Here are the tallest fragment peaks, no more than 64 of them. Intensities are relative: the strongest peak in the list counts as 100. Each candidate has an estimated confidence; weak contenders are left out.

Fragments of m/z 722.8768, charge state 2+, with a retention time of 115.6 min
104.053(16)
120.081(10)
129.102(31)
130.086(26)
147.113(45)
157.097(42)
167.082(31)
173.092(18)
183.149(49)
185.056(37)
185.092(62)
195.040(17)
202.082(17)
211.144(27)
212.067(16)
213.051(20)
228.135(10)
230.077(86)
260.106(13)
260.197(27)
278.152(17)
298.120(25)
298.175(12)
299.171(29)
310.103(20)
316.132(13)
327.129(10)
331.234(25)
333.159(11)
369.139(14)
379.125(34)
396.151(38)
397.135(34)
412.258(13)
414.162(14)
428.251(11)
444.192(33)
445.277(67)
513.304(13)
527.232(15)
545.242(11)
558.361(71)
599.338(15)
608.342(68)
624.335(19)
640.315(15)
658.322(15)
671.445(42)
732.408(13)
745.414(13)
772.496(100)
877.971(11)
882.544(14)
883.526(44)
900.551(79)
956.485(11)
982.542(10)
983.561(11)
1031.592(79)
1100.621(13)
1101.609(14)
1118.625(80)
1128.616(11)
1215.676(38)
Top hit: DNPSMQTIINALK (0.99)
Molecular formula: C61H105N17O21S | Mass error: -0.1 ppm | Matched intensity: 78% | Backbone bonds with an ion: 11 of 12 | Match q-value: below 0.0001 | Measured neutral mass: 1443.739 Da
Matched peaks: y(1) 147.113; y(2) 260.197; y(3) 331.234; y(4) 445.277; y(5) 558.361; y(6) 671.445; y(7) 772.496; y(8) 900.551; y(9) 1031.592; y(10) 1118.625; y(11) 1215.676; y(11)²⁺ 608.342; b(2) 230.077; b(3) 327.129; b(4) 414.162; y(1)-H2O 129.102; y(1)-NH3 130.086; y(4)-NH3 428.251; y(8)-H2O 882.544; y(8)-NH3 883.526; y(10)-H2O 1100.621; y(11)-H2O²⁺ 599.338; b(2)-H2O 212.067; b(2)-NH3 213.051; b(3)-NH3 310.103; b(4)-H2O 396.151; b(4)-NH3 397.135; a(2) 202.082; internal PS-CO 157.097; internal PS-H2O 167.082; internal PS 185.092; internal IN 228.135; internal MQ 260.106; internal PSM-H2O 298.120; internal INA 299.171; internal PSM 316.132; internal IINA 412.258; internal PSMQ 444.192; internal PSMQT 545.242; internal PSMQTI 658.322; imm(M) 104.053

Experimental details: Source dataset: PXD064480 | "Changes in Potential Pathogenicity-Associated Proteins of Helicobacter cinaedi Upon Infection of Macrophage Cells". Organism: Helicobacter cinaedi CCUG 18818 = ATCC BAA-847. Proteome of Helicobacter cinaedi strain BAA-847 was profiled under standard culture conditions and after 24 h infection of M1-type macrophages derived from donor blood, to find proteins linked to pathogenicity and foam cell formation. Sample conditions: strain: ATCC BAA-847. Proteins were cut into peptides with trypsin. The instrument was Q Exactive HF.